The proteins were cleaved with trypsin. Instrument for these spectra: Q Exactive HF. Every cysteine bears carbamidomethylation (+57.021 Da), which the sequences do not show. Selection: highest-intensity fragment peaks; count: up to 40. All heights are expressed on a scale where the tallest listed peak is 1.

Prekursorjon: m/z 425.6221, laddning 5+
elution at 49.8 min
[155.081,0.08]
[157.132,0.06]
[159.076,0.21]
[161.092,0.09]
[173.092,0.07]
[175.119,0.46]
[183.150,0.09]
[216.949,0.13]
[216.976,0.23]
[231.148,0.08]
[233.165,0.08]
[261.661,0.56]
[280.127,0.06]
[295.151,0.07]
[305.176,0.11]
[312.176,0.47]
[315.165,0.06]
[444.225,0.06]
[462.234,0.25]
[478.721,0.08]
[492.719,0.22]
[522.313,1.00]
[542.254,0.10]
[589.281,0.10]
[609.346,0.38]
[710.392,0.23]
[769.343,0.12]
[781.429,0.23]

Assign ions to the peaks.
y1 (175.119); y2 (312.176); y4 (522.313); y4^2+ (261.661); y5 (609.346); y5^2+ (305.176); y6 (710.392); y7 (781.429); b3 (315.165); b4 (462.234); b8^2+ (492.719); b9^2+ (542.254); y2-17 (295.151); b4-18 (444.225); a2 (159.076); internal AT-18 (155.081); internal AT (173.092); internal PQCHVF (769.343)

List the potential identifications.
DAKFPQCHVFIATSPIHR
ID confidence: high, 99%

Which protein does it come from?
2-isopropylmalate synthase (leuA, A0AAX1K392), residues 89 to 106.

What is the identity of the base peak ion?
It is y4 at m/z 522.313: the last 4 residues (PIHR), charge 1+.

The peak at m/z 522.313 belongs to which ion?
That peak, m/z 522.313, is y4: the last 4 residues (PIHR), charge 1+.

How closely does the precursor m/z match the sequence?
Taking 425.6220 as the calculated m/z, the error equals +0.3 ppm.